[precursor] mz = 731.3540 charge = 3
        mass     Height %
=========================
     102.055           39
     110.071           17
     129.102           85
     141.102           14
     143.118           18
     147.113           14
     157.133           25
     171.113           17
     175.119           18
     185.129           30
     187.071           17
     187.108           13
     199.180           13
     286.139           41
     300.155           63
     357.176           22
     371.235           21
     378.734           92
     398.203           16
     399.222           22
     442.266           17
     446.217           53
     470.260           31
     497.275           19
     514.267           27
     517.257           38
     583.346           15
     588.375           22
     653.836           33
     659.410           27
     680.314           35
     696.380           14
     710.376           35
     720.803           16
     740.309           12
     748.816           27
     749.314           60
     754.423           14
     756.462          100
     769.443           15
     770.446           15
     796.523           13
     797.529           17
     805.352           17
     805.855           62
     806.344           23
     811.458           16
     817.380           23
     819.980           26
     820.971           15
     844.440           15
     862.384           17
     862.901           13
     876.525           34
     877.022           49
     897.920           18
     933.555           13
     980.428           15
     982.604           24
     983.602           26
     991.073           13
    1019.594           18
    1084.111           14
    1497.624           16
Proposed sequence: LADVAIIGTQDDYHYAPC[Propionamide]R
Certainty: 75%
Alternative assignments: -
Ions assigned: imm. H (110.071), a2 (157.133), y1 (175.119), b2 (185.129), int. ADV (286.139), b3 (300.155), int. ADVA (357.176), b4 (399.222), a5 (442.266), y3 (446.217), b5 (470.260), y4 (517.257), b6 (583.346), y5 (680.314), y12-NH3(2+) (740.309), y12(2+) (748.816), y13(2+) (805.352), y6 (817.380), y7 (980.428)

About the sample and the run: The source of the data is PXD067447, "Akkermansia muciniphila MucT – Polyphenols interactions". The sample comes from Akkermansia muciniphila ATCC BAA-835. Sample conditions: strain: MucT (ATCC BAA-835); material: cells; medium: basal medium; treatment: vehicle control; time: 21 h. Enzymatic digestion was performed using trypsin. Mass spectrometer Orbitrap Exploris 480, fragmentation HCD.